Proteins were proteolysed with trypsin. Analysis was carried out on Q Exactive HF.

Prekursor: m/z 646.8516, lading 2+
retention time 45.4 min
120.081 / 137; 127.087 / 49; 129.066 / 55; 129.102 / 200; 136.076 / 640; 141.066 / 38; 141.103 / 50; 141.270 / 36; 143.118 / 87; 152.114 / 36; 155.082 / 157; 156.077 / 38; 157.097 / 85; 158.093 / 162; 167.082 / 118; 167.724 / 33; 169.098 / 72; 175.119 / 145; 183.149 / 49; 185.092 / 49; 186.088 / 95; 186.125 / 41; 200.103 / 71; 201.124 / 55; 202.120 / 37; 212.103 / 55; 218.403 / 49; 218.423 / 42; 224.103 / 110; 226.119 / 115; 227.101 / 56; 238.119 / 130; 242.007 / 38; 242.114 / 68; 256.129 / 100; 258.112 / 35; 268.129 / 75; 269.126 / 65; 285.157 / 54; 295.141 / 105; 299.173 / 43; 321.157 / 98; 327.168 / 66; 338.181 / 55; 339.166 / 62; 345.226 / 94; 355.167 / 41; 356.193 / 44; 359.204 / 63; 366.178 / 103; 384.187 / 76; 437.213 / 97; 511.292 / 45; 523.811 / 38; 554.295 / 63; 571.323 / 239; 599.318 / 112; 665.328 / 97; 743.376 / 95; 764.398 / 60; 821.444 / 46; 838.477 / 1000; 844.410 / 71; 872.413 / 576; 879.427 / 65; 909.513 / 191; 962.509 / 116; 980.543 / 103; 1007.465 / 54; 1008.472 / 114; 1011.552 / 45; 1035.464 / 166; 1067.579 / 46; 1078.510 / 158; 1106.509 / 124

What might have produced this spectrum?
AGPSAAPGIPEIGR - secure, 99%

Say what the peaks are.
- b_2, 129.07
- y_1-NH3, 158.09
- y_1, 175.12
- internal GPS-H2O, 224.10
- b_3, 226.12
- internal PSA-H2O, 238.12
- internal GPS, 242.11
- internal PSA, 256.13
- b_4-H2O, 295.14
- internal PSAA, 327.17
- y_3, 345.23
- a_5, 356.19
- b_5-H2O, 366.18
- b_5, 384.19
- b_6-H2O, 437.21
- y_5-NH3, 554.30
- y_5, 571.32
- y_8-NH3, 821.44
- y_8, 838.48
- y_9, 909.51
- y_10, 980.54
- y_11, 1067.58

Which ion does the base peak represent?
The ion y_8 gives the peak at m/z 838.477; it corresponds to the last 8 residues (PGIPEIGR), charge 1+.

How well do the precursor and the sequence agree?
A theoretical m/z of 646.8515 puts the error at +0.2 ppm.

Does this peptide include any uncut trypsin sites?
No missed sites.

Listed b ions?
b2, b3 and b5.